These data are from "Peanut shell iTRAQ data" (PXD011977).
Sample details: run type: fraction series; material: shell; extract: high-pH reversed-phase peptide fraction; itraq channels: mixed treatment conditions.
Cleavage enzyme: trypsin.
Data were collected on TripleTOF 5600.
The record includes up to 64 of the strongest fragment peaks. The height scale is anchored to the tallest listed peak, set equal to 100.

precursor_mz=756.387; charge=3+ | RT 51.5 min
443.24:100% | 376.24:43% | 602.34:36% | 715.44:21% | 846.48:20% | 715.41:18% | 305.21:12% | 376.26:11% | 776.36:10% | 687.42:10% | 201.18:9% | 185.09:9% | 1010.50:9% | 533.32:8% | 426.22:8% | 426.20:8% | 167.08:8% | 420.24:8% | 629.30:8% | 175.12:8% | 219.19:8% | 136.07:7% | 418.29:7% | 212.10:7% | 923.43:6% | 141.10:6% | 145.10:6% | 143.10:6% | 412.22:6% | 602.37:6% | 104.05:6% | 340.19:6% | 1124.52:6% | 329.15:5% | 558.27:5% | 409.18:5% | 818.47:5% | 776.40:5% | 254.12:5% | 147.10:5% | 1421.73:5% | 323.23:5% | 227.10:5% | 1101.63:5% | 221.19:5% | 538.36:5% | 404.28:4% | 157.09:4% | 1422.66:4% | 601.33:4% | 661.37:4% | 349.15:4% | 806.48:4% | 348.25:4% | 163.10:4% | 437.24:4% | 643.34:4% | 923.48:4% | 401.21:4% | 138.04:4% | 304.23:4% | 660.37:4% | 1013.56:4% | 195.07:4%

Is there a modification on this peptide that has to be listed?
Yes. To be listed: an iTRAQ 8-plex tag on the N-terminus.

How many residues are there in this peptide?
The peptide is 18 residues long.

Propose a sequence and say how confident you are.
  (+304.21)-APEIMPSINSFFADPNRG	near certain

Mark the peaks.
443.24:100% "y(4)" | 376.24:43% "b(1)" | 602.34:36% "b(3)" | 715.44:21% "b(4)" | 846.48:20% "b(5)" | 715.41:18% "unassigned" | 305.21:12% "unassigned" | 376.26:11% "unassigned" | 776.36:10% "y(7)" | 687.42:10% "unassigned" | 201.18:9% "unassigned" | 185.09:9% "unassigned" | 1010.50:9% "unassigned" | 533.32:8% "unassigned" | 426.22:8% "unassigned" | 426.20:8% "unassigned" | 167.08:8% "unassigned" | 420.24:8% "unassigned" | 629.30:8% "y(6)" | 175.12:8% "unassigned" | 219.19:8% "unassigned" | 136.07:7% "unassigned" | 418.29:7% "unassigned" | 212.10:7% "unassigned" | 923.43:6% "y(8)" | 141.10:6% "unassigned" | 145.10:6% "unassigned" | 143.10:6% "unassigned" | 412.22:6% "unassigned" | 602.37:6% "unassigned" | 104.05:6% "Imm-M" | 340.19:6% "internal-PEI" | 1124.52:6% "y(10)" | 329.15:5% "unassigned" | 558.27:5% "y(5)" | 409.18:5% "unassigned" | 818.47:5% "a(5)" | 776.40:5% "unassigned" | 254.12:5% "unassigned" | 147.10:5% "unassigned" | 1421.73:5% "unassigned" | 323.23:5% "unassigned" | 227.10:5% "internal-PE" | 1101.63:5% "unassigned" | 221.19:5% "unassigned" | 538.36:5% "unassigned" | 404.28:4% "unassigned" | 157.09:4% "unassigned" | 1422.66:4% "unassigned" | 601.33:4% "unassigned" | 661.37:4% "unassigned" | 349.15:4% "internal-NSF" | 806.48:4% "unassigned" | 348.25:4% "a(1)" | 163.10:4% "unassigned" | 437.24:4% "unassigned" | 643.34:4% "unassigned" | 923.48:4% "unassigned" | 401.21:4% "unassigned" | 138.04:4% "unassigned" | 304.23:4% "unassigned" | 660.37:4% "unassigned" | 1013.56:4% "unassigned" | 195.07:4% "unassigned"